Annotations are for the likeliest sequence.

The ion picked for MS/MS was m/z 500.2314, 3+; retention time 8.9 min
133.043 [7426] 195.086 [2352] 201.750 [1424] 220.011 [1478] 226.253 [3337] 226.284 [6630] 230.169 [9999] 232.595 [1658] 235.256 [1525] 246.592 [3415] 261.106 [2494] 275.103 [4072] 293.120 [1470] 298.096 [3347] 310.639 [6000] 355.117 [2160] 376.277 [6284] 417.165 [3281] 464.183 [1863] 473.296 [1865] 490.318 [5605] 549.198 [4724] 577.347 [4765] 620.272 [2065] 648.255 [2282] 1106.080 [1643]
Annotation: a1 at 133.043 | internal HG at 195.086 | intact tag at 230.169 | b4++ at 246.592 | b5++ at 275.103 | b2 at 298.096 | b3 at 355.117 | y1 at 376.277 | y2-NH3 at 473.296 | y2 at 490.318 | b5 at 549.198 | y3 at 577.347
ID: C(cam)HGHGVC(cam)NSNK(tmt)
Reliability: 99%
Next best: n/a
Modified residues: carbamidomethylation on C1, carbamidomethylation on C7 and a TMT 6/10/11-plex tag on K11
Chemical formula: C56[13C]4H96N21[15N]O19S2
Monoisotopic mass: 1497.6768 Da
Precursor error: -3.0 ppm
Intensity explained: 60%
Cleavages seen: 7 of 10
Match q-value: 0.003
Protein: Disintegrin and metalloproteinase domain-containing protein 9 (ADAM9, Q13443)
Taxon: Homo sapiens
Order not fixed by the main ion series: C1-H2, V6-N8

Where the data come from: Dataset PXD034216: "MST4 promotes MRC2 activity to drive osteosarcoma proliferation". The sample analysed here came from Homo sapiens. Sample details: strain: SaOS-2; material: osteosarcoma cells; tmt mix: MST4 overexpression and empty vector control, three replicates each. The proteins underwent trypsin digestion. Instrument and fragmentation method: Orbitrap Fusion, HCD.